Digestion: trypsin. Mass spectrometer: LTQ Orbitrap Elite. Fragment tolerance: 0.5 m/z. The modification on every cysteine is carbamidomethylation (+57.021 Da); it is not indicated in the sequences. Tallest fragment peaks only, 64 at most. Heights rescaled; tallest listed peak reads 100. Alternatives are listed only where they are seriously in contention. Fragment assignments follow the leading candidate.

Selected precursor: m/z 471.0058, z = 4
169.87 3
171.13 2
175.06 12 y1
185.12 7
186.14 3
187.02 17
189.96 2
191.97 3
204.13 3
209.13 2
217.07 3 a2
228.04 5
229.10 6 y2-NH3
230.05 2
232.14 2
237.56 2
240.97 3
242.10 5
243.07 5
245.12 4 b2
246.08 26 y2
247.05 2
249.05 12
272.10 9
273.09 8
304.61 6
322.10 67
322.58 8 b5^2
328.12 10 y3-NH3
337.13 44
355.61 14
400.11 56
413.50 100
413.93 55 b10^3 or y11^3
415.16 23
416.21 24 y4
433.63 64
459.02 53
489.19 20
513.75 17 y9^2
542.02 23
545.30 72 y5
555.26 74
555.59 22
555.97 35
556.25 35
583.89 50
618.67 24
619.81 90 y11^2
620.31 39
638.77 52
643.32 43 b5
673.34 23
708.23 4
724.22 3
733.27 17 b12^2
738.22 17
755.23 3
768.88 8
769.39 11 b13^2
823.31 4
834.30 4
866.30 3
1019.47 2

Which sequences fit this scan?
* MLRLEPDLRDPEAVAR (prob. 0.99)

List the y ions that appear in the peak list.
y1, y2, y4, y5, y9 and y11.

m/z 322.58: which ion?
You are looking at b5^2 at m/z 322.58, which corresponds to the first 5 residues (MLRLE), charge 2+.